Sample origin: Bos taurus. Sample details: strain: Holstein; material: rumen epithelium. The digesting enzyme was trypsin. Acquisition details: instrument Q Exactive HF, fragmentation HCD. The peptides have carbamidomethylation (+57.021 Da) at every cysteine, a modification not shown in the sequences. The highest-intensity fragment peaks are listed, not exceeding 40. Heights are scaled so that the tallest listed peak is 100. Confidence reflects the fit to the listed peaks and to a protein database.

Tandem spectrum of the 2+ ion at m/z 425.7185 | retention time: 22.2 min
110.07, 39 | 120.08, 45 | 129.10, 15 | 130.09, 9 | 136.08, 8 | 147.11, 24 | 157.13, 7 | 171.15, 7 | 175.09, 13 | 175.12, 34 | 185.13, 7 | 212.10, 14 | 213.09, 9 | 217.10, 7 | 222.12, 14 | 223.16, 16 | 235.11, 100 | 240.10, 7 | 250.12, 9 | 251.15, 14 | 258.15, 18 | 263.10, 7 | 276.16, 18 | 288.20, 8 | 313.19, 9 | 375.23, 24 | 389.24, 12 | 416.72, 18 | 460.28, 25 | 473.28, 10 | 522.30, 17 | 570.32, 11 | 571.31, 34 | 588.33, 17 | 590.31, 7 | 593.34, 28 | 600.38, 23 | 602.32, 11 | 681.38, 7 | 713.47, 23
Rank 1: DFQALEK
Assignment confidence: 0.99
Close rivals: none
Mods: none
Formula: C38H59N9O13
Theoretical neutral mass: 849.4232 Da
Precursor error: -0.9 ppm
Bonds covered: 5 of 6
Precursor neutral mass: 849.422 Da
Ion assignments: 120.08 F immonium; 129.10 y1-H2O; 130.09 y1-NH3; 147.11 y1; 157.13 internal-AL-CO; 185.13 internal-AL; 235.11 a2; 258.15 y2-H2O; 263.10 b2; 276.16 y2; 313.19 internal-QAL; 389.24 y3; 460.28 y4; 570.32 y5-H2O; 571.31 y5-NH3; 588.33 y5